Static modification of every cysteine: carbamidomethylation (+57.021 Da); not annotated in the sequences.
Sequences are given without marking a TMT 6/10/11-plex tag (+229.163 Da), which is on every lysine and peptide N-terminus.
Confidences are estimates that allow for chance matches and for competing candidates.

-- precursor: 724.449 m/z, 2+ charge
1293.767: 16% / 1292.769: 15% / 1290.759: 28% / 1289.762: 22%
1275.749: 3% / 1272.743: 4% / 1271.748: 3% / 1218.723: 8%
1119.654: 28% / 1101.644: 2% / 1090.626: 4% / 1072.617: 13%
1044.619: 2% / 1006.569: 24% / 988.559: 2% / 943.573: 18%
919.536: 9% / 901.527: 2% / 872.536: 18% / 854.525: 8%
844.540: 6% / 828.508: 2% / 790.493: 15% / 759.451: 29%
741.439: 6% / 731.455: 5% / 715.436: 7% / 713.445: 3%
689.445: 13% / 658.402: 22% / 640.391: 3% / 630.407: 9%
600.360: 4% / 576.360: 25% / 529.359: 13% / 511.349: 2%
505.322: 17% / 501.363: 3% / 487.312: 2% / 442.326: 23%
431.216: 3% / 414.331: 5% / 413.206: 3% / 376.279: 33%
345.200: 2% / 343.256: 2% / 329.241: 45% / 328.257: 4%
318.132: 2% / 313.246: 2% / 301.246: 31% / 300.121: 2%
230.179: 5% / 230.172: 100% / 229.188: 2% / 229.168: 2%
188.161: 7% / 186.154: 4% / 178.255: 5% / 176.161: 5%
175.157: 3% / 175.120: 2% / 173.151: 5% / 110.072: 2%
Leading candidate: VLSETLAEK (high)
PTMs: only the fixed ones
Chemical formula: C59[13C]8H116N12[15N]2O20
Intensity explained: 77%
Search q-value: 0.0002
Protein match: Serine hydroxymethyltransferase (glyA, B8FZ69)
Position in protein: 295-303
Observed mass: 1446.883 Da
Annotated peaks:
tag ion 230.172
internal-SET-18 300.121
a1 301.246
internal-SET 318.132
b1 329.241
y1 376.279
a2 414.331
internal-LSET 431.216
b2 442.326
y2-18 487.312
a3 501.363
y2 505.322
b3-18 511.349
b3 529.359
y3 576.360
a4 630.407
b4-18 640.391
b4 658.402
y4 689.445
prec-18^2 715.436
a5 731.455
b5-18 741.439
b5 759.451
y5 790.493
a6 844.540
b6-18 854.525
b6 872.536
y6-18 901.527
y6 919.536
b7 943.573
y7-18 988.559
y7 1006.569
a8 1044.619
b8 1072.617
y8-18 1101.644
y8 1119.654

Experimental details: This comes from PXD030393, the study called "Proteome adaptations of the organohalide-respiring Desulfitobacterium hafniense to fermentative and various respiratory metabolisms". Species sampled: Desulfitobacterium hafniense DCB-2. Desulfitobacterium hafniense strain DCB-2 was grown in six conditions (pyruvate fermentation and five respiratory combinations of electron donors: pyruvate, lactate, H2; and acceptors: fumarate, the organohalide 3-chloro-4-hydroxyphenylacetate) to identify proteins linked to each energy metabolism. Triplicate cultures (18 samples) were split over two TMT10plex sets with a pooled bridge channel, each set fractionated into 12 OFF-Gel fractions. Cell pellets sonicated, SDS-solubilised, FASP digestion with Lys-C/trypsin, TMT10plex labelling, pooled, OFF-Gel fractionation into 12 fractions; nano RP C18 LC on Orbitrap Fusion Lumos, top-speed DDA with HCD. Experimental condition: strain: DCB-2; material: cells; extract: OFF-Gel peptide fraction; fraction: 01. Digestion was done with trypsin. MS2 spectra: HCD, acquired on Orbitrap Fusion Lumos.